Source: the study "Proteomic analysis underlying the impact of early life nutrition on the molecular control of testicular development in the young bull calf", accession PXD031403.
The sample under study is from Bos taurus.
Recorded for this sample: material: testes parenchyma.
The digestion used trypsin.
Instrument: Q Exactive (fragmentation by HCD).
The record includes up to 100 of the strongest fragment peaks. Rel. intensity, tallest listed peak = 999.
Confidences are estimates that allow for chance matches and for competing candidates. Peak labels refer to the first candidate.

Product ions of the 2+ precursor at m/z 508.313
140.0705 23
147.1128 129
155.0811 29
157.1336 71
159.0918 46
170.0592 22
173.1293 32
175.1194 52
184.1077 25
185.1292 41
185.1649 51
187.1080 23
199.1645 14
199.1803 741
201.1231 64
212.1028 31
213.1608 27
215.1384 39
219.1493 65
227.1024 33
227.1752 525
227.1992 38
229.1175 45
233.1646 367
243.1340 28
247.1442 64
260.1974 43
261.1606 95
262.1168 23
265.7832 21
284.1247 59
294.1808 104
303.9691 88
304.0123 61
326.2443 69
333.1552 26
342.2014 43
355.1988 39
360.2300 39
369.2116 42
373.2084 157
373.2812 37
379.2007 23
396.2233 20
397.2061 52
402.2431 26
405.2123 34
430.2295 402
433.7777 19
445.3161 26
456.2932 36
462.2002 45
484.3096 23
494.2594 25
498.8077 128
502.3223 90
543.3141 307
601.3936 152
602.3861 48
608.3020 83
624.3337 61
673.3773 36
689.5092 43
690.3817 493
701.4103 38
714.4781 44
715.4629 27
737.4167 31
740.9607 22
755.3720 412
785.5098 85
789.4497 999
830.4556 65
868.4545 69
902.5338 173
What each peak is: 147.1128 = y1; 155.0811 = GP internal; 185.1649 = LV-CO internal; 199.1803 = a2; 213.1608 = LV internal; 219.1493 = VF-CO internal; 227.1024 = PE internal; 227.1752 = b2; 247.1442 = VF internal; 284.1247 = GPE internal; 326.2443 = b3; 355.1988 = y3-H2O; 360.2300 = LVF internal; 373.2084 = y3; 397.2061 = LGPE internal; 430.2295 = y4; 543.3141 = y5; 690.3817 = y6; 789.4497 = y7; 902.5338 = y8
Assignment: LLVFLGPEK
P(correct): 0.99
PTMs: none | Elemental formula: C50H82N10O12 | Matched intensity: 58% | Cleavages seen: 7 of 8 | Source protein: Antigen peptide transporter 1 (TAP1, A6QPZ6) | Location: 176-184 | Neutral mass: 1014.611 Da
Likely co-fragmented peptide: FLFNAEFK, charge 2, m/z 508.27; its peaks: 261.1606 = b2; 294.1808 = y2; 494.2594 = y4; 608.3020 = y5; 755.3720 = y6; 868.4545 = y7